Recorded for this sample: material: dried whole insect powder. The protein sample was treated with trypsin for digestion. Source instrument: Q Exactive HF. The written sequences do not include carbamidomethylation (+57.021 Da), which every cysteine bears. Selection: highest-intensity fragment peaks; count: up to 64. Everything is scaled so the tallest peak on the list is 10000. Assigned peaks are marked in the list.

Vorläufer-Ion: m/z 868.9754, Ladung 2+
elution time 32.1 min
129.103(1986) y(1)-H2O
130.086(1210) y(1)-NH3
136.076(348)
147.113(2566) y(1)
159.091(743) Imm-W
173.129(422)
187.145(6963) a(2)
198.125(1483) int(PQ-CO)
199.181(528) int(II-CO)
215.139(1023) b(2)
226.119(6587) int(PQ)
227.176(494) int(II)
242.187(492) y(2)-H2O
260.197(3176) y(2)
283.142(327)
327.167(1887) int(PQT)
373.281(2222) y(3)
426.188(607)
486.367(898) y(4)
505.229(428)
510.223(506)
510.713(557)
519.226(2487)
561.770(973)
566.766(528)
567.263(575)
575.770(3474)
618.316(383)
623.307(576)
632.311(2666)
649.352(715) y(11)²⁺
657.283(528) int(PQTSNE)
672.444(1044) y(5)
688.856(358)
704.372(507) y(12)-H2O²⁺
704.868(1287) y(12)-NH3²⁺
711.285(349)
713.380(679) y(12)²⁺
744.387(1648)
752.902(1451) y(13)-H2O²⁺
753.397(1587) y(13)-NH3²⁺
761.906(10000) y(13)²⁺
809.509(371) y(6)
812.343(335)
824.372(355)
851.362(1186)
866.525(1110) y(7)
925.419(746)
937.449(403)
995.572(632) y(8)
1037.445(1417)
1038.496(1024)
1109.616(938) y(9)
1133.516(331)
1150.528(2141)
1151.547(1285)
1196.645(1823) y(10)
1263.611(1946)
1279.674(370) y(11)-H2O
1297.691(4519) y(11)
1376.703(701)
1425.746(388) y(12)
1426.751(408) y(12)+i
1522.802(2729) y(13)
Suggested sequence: TIPQTSNEGHWIIIK
Probability: 99%
Molecular formula: C79H125N21O23
Mass error: +6.1 ppm
Share of listed intensity explained: 69%
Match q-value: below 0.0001
Protein: Endocuticle structural glycoprotein Abd-1 (Abd-1, A0A222NTA5)
Order not shown by the fragments: T1-I2